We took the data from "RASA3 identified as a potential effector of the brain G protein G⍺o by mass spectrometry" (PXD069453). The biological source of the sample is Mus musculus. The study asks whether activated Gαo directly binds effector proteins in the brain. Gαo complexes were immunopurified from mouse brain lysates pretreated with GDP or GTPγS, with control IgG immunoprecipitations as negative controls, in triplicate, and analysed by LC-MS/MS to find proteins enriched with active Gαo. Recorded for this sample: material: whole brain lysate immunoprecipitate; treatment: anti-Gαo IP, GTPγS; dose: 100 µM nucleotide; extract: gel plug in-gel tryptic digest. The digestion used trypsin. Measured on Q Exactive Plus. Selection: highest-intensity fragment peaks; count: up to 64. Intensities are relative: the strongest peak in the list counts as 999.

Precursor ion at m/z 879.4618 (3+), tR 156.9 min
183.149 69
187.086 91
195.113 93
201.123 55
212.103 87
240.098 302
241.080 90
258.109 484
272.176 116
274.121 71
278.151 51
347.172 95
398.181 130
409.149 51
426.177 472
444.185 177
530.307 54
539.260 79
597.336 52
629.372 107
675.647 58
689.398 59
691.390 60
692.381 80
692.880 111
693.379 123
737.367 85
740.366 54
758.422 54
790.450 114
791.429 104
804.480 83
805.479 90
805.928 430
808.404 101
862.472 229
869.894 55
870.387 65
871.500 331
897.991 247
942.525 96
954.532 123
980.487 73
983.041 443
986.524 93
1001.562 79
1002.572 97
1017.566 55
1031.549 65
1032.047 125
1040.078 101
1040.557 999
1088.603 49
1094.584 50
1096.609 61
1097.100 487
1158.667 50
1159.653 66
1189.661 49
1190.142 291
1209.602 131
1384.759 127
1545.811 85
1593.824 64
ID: EQWLN[Deamidated]GLALPERLEDLEVVQQR - 0.99
PTMs: deamidation on N5 | Chemical formula: C116H186N32O38 | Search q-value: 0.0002 | Protein match: Spectrin beta chain (Sptbn2, Q68FG2) | Species: Mus musculus | Precursor neutral mass: 2635.364 Da | Order not fixed by the main ion series: E1-Q2, P10-E11, R12-E14, V19-R22
Ion assignments: b2-H2O at 240.098, b2-NH3 at 241.080, b2 at 258.109, b3-H2O at 426.177, b3 at 444.185, y4 at 530.307, b4-H2O at 539.260, y5 at 629.372, y11²⁺ at 692.880, y11²⁺ 13C at 693.379, y6 at 758.422, y13²⁺ at 805.928, y14²⁺ at 862.472, y7 at 871.500, y15²⁺ at 897.991, y16²⁺ at 954.532, y17²⁺ at 983.041, y8 at 986.524, y18-H2O²⁺ at 1031.549, y18-NH3²⁺ at 1032.047, y18²⁺ at 1040.557, y19²⁺ at 1097.100, y20²⁺ at 1190.142, y11 at 1384.759, y13-NH3 at 1593.824